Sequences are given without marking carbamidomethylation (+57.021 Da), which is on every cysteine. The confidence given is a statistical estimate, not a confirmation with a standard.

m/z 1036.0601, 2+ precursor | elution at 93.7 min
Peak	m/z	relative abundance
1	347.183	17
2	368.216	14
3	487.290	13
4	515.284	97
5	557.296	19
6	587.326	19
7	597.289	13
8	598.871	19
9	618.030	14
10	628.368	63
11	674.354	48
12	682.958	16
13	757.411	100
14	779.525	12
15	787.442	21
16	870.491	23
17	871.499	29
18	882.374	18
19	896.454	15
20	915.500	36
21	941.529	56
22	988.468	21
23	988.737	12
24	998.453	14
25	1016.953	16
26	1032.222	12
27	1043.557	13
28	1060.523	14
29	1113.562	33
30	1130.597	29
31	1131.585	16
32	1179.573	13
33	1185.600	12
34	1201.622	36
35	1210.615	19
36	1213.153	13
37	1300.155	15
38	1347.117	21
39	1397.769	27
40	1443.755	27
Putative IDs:
1) [Delta:H(2)C(2)]-LLDFLEIASQQLSANLNR (very likely, 90%)
Mass error: -2.6 ppm
Explained intensity: 64%
Backbone bonds with an ion: 11 of 17
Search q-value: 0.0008
Neutral mass: 2070.106 Da
Order not shown by the fragments: L1-D3, A14-R18
Fragment assignments: 587.326: y5, 674.354: y6, 787.442: y7, 915.500: y8, 1043.557: y9, 1130.597: y10, 1201.622: y11, 1443.755: y13, 368.216: b3, 515.284: b4, 628.368: b5, 757.411: b6, 870.491: b7, 941.529: b8, 1397.769: b12, 1113.562: y10-NH3, 487.290: a4

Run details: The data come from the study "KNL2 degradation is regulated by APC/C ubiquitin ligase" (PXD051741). Sample from Arabidopsis thaliana. Experimental condition: extract: IgG bead affinity purification, in-gel tryptic digest. Proteolysis was carried out with trypsin. The instrument used was maXis.